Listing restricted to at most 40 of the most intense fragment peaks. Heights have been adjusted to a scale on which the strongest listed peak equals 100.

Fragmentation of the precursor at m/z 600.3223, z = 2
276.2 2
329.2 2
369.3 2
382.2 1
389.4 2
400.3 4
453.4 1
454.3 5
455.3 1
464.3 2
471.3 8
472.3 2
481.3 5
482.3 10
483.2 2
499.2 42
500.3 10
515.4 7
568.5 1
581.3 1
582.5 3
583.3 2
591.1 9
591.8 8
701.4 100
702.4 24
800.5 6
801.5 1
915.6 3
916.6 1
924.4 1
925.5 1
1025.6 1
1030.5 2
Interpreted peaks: y2 +TR 276.2 | y6 701.4 | y7 +V 800.5 | y8 +D 915.6 | y9++ +N 515.4 | b4 400.3 | b5 +V 499.2 | b10 1025.6 | b5-H2O 481.3 | b5-NH3 482.3 | a5 471.3 | precursor-H2O++ 591.1 | b5-NH3 isotope 483.2 | b5 isotope 500.3 | y6 isotope 702.4 | y7 isotope 801.5 | y8 isotope 916.6
Ranked matches:
- GLNDVPSQITR, near certain, 99%
Monoisotopic mass: 1198.6306 Da
Precursor mass error: -0.5 ppm
Share of listed intensity explained: 86%
Backbone bonds with an ion: 6 of 10
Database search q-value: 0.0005

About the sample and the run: The study covers Bathymodiolus thermophilus and Bathymodiolus azoricus. Recorded for this sample: material: gill tissue. The proteins had been digested by trypsin. Fragment m/z values are accurate only to about 0.5.